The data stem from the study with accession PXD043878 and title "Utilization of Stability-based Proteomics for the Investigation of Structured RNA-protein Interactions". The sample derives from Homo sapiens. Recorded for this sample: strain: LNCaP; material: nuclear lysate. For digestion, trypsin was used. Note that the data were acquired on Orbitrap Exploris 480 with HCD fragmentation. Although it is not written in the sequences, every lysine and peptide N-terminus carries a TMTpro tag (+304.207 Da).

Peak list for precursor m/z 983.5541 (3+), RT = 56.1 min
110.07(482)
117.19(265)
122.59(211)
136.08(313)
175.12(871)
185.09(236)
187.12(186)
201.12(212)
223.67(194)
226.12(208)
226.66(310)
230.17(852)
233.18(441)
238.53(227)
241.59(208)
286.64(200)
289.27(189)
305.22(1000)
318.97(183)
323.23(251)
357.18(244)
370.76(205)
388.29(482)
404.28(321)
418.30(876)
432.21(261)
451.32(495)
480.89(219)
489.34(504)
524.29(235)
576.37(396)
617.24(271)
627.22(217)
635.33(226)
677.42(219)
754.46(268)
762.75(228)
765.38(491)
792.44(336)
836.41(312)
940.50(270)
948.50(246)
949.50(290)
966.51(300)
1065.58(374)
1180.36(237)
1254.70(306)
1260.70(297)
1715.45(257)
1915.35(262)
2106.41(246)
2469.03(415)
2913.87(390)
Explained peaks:
cleaved tag: 305.22
LGAD internal: 357.18
b1: 418.30
y1: 451.32
b2: 489.34
b3: 576.37
b4: 677.42
b5: 792.44
b7-H2O: 948.50
b7: 966.51
b8: 1065.58
Hits: {"LASTN(+0.98)SSVLGADLPSSMKEK": "high"}
Molecular formula: C109[13C]21H221N25[15N]6O42S | Precursor error: +1.6 ppm | Intensity explained: 28% | Bond coverage: 8 of 19 | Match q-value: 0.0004 | Organism: Homo sapiens